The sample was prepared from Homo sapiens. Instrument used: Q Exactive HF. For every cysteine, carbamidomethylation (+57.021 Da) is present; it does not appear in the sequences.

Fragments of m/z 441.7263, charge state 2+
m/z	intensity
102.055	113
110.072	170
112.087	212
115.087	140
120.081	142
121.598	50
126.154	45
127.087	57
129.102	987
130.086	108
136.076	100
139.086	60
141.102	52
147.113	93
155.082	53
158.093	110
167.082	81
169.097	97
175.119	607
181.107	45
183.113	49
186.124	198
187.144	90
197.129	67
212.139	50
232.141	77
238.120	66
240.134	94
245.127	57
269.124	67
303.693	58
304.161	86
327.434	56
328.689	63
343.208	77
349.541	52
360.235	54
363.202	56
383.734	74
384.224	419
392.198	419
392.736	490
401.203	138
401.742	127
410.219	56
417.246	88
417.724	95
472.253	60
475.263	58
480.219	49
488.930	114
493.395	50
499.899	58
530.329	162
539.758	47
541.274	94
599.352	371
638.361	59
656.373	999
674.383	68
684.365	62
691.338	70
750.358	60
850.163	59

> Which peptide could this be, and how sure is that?
KGS(+79.97)LIER
Match probability: 0.99
Not ruled out: none close

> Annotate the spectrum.
immonium E 102.055, immonium R-NH3 112.087, y1-NH3 158.093, b2-NH3 169.097, y1 175.119, b2 186.124, y2 304.161, y6-H3PO4++ 328.689, precursor-H3PO4++ 392.736, y3 417.246, y4 530.329, y5-H3PO4 599.352, y6-H3PO4 656.373